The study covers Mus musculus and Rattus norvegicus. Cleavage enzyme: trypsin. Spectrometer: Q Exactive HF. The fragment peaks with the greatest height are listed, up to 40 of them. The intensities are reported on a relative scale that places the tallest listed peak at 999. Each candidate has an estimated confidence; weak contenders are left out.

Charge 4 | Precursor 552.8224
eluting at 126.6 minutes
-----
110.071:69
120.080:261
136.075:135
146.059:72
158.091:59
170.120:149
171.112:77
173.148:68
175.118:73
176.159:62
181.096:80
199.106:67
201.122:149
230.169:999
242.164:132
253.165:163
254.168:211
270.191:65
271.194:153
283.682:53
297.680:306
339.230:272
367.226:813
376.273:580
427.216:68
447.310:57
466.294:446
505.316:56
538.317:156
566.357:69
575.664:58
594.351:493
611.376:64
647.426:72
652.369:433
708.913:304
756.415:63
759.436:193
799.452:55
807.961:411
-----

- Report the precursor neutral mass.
  With 1.00728 as the proton mass, (m/z − 1.00728) × 4 = 2207.260 Da.

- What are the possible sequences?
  {"(+229.16)-HVQPTLDLTEAELRK(+229.16)": "almost certain, 99%"}

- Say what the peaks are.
  376.273 (y1), 538.317 (y7²⁺), 652.369 (y9²⁺), 708.913 (y10²⁺), 759.436 (y11²⁺), 807.961 (y12²⁺), 367.226 (b1), 466.294 (b2), 594.351 (b3), 297.680 (b3²⁺), 799.452 (y12-NH3²⁺), 339.230 (a1), 566.357 (a3), 171.112 (internal-PT-CO), 181.096 (internal-PT-H2O), 199.106 (internal-PT), 270.191 (internal-LR), 427.216 (internal-PTLD), 110.071 (immonium H), 230.169 (cleaved tag)

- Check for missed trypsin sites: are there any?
  The peptide has 1, after R14.

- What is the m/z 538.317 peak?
  What appears at m/z 538.317 is y7²⁺, namely the last 7 residues (TEAELRK), charge 2+.